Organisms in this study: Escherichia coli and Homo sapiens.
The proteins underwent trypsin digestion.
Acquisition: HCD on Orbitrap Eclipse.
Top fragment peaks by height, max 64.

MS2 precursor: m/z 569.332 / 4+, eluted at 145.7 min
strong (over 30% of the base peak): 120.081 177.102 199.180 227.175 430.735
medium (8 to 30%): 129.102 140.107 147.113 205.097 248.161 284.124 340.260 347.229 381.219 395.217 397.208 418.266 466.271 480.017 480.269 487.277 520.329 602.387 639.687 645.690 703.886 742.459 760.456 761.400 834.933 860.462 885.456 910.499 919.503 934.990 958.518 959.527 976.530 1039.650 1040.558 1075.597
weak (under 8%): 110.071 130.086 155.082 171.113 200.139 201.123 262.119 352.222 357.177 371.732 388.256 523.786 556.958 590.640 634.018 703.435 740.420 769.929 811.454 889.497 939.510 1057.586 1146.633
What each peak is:
  147.113 y1
  248.161 y2
  347.229 y3
  418.266 y4
  602.387 y5
  703.435 y6
  352.222 y6 2+
  760.456 y7
  889.497 y8
  976.530 y9
  1075.597 y10
  1146.633 y11
  769.929 y14 2+
  919.503 y17 2+
  645.690 y18 3+
  227.175 b2
  340.260 b3
  129.102 y1-H2O
  130.086 y1-NH3
  201.123 y4-NH3 2+
  958.518 y9-H2O
  1057.586 y10-H2O
  910.499 y17-H2O 2+
  199.180 a2
  155.082 int PG
  171.113 int AV
  284.124 int PGE
  397.208 int LPGE
  110.071 immonium H
Sequence: LLLPGELAK[Propionyl]HAVSEGTK[Propionyl]AVTK
Confidence in the match: 90%
Mods: propionylation on K9 and propionylation on K17
Elemental formula: C103H176N26O31
Theoretical neutral mass: 2273.2995 Da
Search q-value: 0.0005
Observed mass: 2273.299 Da
Order taken from the database: G5-L7, A8-H10